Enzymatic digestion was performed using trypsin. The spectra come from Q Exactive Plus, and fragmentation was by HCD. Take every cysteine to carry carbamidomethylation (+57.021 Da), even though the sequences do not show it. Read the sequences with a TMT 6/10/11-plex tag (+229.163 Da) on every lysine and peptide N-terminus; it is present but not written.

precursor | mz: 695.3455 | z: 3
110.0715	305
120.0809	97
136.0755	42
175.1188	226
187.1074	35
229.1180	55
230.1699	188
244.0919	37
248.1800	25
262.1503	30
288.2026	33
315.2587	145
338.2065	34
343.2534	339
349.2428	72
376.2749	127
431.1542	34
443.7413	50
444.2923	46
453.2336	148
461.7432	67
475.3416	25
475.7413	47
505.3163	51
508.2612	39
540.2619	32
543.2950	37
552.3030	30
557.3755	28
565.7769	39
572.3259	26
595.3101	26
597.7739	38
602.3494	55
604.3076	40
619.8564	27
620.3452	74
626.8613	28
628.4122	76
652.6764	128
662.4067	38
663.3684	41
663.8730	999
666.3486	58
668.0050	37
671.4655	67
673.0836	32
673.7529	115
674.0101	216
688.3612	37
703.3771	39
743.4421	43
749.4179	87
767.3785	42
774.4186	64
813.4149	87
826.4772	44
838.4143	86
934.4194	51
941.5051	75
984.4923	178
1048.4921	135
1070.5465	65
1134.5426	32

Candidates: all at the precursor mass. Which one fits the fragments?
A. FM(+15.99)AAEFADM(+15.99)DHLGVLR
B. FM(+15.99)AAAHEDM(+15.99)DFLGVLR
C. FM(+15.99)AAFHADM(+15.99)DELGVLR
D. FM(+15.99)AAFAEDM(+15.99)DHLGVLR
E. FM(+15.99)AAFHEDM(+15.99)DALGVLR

It is E, FM(+15.99)AAFHEDM(+15.99)DALGVLR. Number of matched b and y ions: 6 for A, 6 for B, 9 for C, 7 for D and 13 for E.

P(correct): 0.99
Fragment annotation:
immonium H: 110.0715
immonium F: 120.0809
y1: 175.1188
intact tag: 230.1699
y2: 288.2026
a1: 349.2428
y4: 444.2923
b6^2: 475.7413
b7^2: 540.2619
y5: 557.3755
b3: 595.3101
b8^2: 597.7739
b4-CH4SO: 602.3494
y6: 628.4122
b4: 666.3486
parent-CH4SO^3: 674.0101
y7: 743.4421
b5-CH4SO: 749.4179
b5: 813.4149
y8-CH4SO: 826.4772
y9-CH4SO: 941.5051
y10-CH4SO: 1070.5465
y10: 1134.5426